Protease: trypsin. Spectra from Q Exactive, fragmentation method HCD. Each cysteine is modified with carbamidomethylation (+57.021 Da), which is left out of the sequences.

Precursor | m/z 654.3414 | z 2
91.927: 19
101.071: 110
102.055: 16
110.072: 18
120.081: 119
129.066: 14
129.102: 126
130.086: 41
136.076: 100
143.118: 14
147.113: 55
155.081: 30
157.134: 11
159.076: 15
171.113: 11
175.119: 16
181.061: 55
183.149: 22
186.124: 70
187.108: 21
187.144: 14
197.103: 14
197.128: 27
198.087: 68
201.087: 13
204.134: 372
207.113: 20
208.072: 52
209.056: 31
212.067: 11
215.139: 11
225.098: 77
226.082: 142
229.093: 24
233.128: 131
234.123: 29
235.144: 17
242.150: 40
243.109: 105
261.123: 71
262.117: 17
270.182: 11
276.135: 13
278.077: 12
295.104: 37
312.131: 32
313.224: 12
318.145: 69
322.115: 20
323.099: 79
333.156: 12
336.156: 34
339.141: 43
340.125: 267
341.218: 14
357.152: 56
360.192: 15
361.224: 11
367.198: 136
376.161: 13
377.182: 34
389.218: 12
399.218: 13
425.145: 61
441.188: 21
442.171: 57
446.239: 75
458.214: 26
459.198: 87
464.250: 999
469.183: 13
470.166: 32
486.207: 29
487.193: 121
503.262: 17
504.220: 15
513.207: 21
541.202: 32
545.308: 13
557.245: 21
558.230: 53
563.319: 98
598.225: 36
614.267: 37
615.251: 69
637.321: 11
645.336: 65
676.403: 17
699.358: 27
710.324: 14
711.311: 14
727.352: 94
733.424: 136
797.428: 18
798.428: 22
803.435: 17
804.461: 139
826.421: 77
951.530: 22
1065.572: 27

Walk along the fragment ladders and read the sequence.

The precursor appears at m/z 654.3414 with charge 2+; its neutral mass is 1306.668 Da.

Beginning at water plus a proton (19.018), read the y ions from the C-terminus:
y1 147.113: +128.095 = K
y2 204.134: +57.021 = G
y3 367.198: +163.064 = Y
y4 464.250: +97.052 = P
y5 563.319: +99.069 = V
y6 676.403: +113.084 = L/I
y7 733.424: +57.021 = G
y8 804.461: +71.037 = A
y9 951.530: +147.069 = F
y10 1065.572: +114.042 = N
Difference between MH+ and the last y ion: 242.10 = a gap that may be N + Q (this step gives no order)

b fragments, read from the N-terminus, starting with one proton (1.007):
b2 243.109: +242.102 = a gap that may be N + Q (this step gives no order)
b3 357.152: +114.043 = N
b4 504.220: +147.068 = F

These steps get as far as <242.102>NFAGLVPYGK, leaving the gaps open. Each L may be isoleucine.

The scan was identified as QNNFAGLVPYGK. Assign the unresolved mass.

QN weighs 242.102, for the gap of 242.102.
Calculated mass 1306.667 Da; observed 1306.668 Da.

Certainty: secure
Labelled peaks:
* 101.07 = a1
* 120.08 = imm(F)
* 129.07 = int AG
* 129.10 = y1-H2O
* 130.09 = y1-NH3
* 136.08 = imm(Y)
* 143.12 = int GL-CO
* 147.11 = y1
* 171.11 = int GL
* 186.12 = y2-H2O
* 187.11 = y2-NH3
* 197.13 = int VP
* 204.13 = y2
* 225.10 = b2-H2O
* 226.08 = b2-NH3
* 229.09 = int NN
* 233.13 = int PY-CO
* 234.12 = int NF-CO
* 242.15 = int AGL
* 243.11 = b2
* 261.12 = int PY
* 262.12 = int NF
* 270.18 = int GLV
* 276.14 = int FAG
* 318.15 = int PYG
* 333.16 = int NFA
* 339.14 = b3-H2O
* 340.13 = b3-NH3
* 341.22 = int AGLV
* 357.15 = b3
* 360.19 = int VPY
* 367.20 = y3
* 376.16 = int NNF
* 389.22 = int FAGL
* 446.24 = y4-H2O
* 464.25 = y4
* 486.21 = b4-H2O
* 487.19 = b4-NH3
* 504.22 = b4
* 557.25 = b5-H2O
* 558.23 = b5-NH3
* 563.32 = y5
* 614.27 = b6-H2O
* 615.25 = b6-NH3
* 645.34 = prec-H2O++
* 676.40 = y6
* 727.35 = b7-H2O
* 733.42 = y7
* 804.46 = y8
* 826.42 = b8-H2O
* 951.53 = y9
* 1065.57 = y10